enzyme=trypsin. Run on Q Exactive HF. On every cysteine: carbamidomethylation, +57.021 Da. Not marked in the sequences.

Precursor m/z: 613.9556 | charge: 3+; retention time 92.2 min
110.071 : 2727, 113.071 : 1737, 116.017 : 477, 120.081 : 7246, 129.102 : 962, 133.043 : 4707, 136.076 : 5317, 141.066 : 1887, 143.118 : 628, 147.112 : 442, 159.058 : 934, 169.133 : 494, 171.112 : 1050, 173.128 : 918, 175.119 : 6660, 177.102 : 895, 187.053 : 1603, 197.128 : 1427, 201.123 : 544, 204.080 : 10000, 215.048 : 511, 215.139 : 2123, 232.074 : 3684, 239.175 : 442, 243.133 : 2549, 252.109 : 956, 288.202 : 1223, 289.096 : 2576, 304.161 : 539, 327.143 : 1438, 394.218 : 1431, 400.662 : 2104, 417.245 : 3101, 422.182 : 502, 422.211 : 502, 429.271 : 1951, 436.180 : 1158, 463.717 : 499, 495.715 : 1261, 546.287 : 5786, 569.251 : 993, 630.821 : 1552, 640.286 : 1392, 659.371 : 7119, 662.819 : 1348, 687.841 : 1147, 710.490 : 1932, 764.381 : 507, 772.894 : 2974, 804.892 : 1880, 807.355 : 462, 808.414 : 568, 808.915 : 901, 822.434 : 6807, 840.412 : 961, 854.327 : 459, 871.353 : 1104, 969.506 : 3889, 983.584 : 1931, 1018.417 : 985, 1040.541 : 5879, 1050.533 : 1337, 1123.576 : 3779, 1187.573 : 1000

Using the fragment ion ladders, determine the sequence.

The neutral mass calculated from the precursor m/z 613.9556 and charge 3+ is 1838.845 Da.

With water plus a proton (19.018) as the starting point, the y ladder from the C-terminus reads:
y1 175.119: +156.101 = R
y2 304.161: +129.042 = E
y3 417.245: +113.084 = L/I
y4 546.287: +129.042 = E
y5 659.371: +113.084 = L/I
y6 822.434: +163.063 = Y
y7 969.506: +147.072 = F
y8 1040.541: +71.035 = A
y9 1187.573: +147.032 = M(+15.99)
Remainder from the last y ion to MH+: 652.28 = a stretch that the mass alone does not identify

b series | from N-terminus | start H+ (1.007):
b2 232.074: +231.067 = possibly A + C(+57.02) (order not shown)
b3 289.096: +57.022 = G
b ion 871.353: +582.257 = a stretch that the mass alone does not identify
b ion 1018.417: +147.064 = F

b 289.096 plus y 1187.573 differs from the neutral mass plus two protons by 364.19 = a stretch that the mass alone does not identify

Result: <231.067>G<364.19>M(+15.99)AFYLELER, incomplete where a mass is shown. I and L are not distinguished.

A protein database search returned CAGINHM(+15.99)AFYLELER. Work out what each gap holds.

231.067 Da is C(+57.02)A, whose residues add up to 231.068.
364.19 Da is INH, whose residues add up to 364.186.
Peptide mass: 1838.844 Da (calculated).

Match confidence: near certain, 99%
Labelled peaks:
m/z 204.080: a2
m/z 120.081: imm F
m/z 659.371: y5
m/z 822.434: y6
m/z 175.119: y1
m/z 1040.541: y8
m/z 546.287: y4
m/z 136.076: imm Y
m/z 133.043: a1
m/z 969.506: y7
m/z 1123.576: y9-CH4SO
m/z 232.074: b2
m/z 417.245: y3
m/z 772.894: y13-CH4SO²⁺
m/z 110.071: imm H
m/z 289.096: b3
m/z 243.133: int. LE
m/z 215.139: int. LE-CO
m/z 400.662: b7²⁺
m/z 804.892: y13²⁺
m/z 630.821: y10-CH4SO²⁺
m/z 327.143: b6²⁺
m/z 662.819: y10²⁺
m/z 436.180: b8²⁺
m/z 871.353: b8
m/z 171.112: int. GI
m/z 1187.573: y9
m/z 1018.417: b9
m/z 840.412: y14²⁺
m/z 252.109: int. NH
m/z 808.915: y14-CH4SO²⁺ M+1
m/z 143.118: int. GI-CO
m/z 808.414: y14-CH4SO²⁺
m/z 304.161: y2
m/z 422.211: int. GINH
m/z 807.355: b8-CH4SO
m/z 854.327: b8-NH3